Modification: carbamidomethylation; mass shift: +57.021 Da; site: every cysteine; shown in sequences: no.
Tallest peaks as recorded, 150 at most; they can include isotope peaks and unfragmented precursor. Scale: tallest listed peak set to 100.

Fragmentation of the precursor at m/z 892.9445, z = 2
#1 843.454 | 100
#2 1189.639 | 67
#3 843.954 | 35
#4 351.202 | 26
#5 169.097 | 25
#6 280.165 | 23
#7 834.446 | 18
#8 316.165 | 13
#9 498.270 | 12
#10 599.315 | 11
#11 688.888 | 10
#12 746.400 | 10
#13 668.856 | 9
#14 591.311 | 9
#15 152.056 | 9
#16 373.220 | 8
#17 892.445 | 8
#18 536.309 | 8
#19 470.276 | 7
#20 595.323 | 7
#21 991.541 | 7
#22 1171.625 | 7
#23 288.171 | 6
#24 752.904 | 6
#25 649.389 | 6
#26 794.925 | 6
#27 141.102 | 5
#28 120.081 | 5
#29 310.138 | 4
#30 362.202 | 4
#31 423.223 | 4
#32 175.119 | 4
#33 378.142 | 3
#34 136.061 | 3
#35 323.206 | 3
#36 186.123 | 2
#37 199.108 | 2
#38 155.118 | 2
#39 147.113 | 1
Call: S(ph)LPAFPTSSLLTQSQK
Estimated confidence: 99%
Lower-ranked matches: none found
Mods: phosphorylation on S1
Molecular formula: C76H126N19O28P
Monoisotopic mass: 1783.8757 Da
Matched intensity: 47%
Bond coverage: 8 of 15
Protein: Lysosomal-trafficking regulator (LYST, Q99698)
Residues: 2105-2120
Measured neutral mass: 1783.874 Da
Order not fixed by the main ion series: S1-L2, P6-T7, S8-L11, T12-Q13, S14-Q15
Marked peaks: y11+ 1189.639; b4-H3PO4+ 351.202; internal-PA 169.097; b3-H3PO4+ 280.165; internal-PAF 316.165; b5-H3PO4+ 498.270; y12++ 668.856; y5+ 591.311; y11++ 595.323; y9+ 991.541; y11-H2O+ 1171.625; y14++ 752.904; internal-PA-CO 141.102; immonium F 120.081; y3+ 362.202; b3+ 378.142; internal-PT 199.108; y1+ 147.113

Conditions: The sample is from Homo sapiens. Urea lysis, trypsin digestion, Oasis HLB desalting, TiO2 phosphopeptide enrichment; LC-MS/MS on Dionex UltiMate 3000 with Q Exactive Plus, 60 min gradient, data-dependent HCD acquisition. Experimental condition: material: cancer cell line. Enzyme used for proteolysis: trypsin. Tandem mass spectra were obtained on Q Exactive Plus.